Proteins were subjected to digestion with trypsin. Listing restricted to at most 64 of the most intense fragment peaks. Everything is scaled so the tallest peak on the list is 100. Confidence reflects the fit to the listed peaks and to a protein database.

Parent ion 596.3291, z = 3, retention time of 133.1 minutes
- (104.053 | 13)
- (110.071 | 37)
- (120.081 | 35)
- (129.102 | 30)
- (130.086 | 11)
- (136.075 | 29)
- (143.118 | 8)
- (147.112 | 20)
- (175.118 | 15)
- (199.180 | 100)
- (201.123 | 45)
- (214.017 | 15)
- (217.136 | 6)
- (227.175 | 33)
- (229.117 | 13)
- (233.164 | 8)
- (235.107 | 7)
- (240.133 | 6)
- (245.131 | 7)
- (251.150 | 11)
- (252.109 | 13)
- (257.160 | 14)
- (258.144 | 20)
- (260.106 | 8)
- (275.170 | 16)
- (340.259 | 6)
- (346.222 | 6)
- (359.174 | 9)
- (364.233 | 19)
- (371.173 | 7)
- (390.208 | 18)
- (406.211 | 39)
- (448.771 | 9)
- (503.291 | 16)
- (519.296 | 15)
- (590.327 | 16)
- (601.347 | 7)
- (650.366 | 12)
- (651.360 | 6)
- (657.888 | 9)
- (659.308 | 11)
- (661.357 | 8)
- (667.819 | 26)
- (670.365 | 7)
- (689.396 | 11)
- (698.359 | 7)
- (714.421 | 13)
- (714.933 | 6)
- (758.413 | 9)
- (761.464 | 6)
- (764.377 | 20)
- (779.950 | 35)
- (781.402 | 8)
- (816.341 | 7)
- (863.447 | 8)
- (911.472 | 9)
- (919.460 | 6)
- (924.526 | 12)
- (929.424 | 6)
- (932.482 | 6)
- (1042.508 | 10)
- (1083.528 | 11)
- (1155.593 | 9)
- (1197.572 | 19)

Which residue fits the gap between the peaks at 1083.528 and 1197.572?
The gap equals 114.044 and corresponds to asparagine (N), which has a residue mass of 114.043.

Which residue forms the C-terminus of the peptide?
Lysine, symbol K.

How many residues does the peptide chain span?
It contains 15 residues.

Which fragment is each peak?
147.112 is y1 +K; 275.170 is y2 +Q; 406.211 is y3 +M; 519.296 is y4 +I; 764.377 is y6 +NM; 863.447 is y7 +V; 1083.528 is y9 +GY; 1197.572 is y10 +N; 667.819 is y11 2+ +H; 227.175 is b2 +II; 340.259 is b3 +L; 761.464 is b7; 924.526 is b8 +Y; 129.102 is y1-H2O; 130.086 is y1-NH3; 257.160 is y2-H2O; 258.144 is y2-NH3; 659.308 is y11-NH3 2+; 503.291 is b9-H2O 2+; 199.180 is a2; 590.327 is precursor-H2O 3+; 217.136 is int MI-CO; 245.131 is int MI; 251.150 is int IH; 252.109 is int HN; 260.106 is int MQ; 359.174 is int NMI; 364.233 is int LIH; 104.053 is M immonium; 110.071 is H immonium; 136.075 is Y immonium

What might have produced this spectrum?
IILIHNGYVNMIMQK (confidence 0.99)

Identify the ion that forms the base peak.
What appears at m/z 199.180 is a2, namely the first 2 residues (II), charge 1+, minus CO.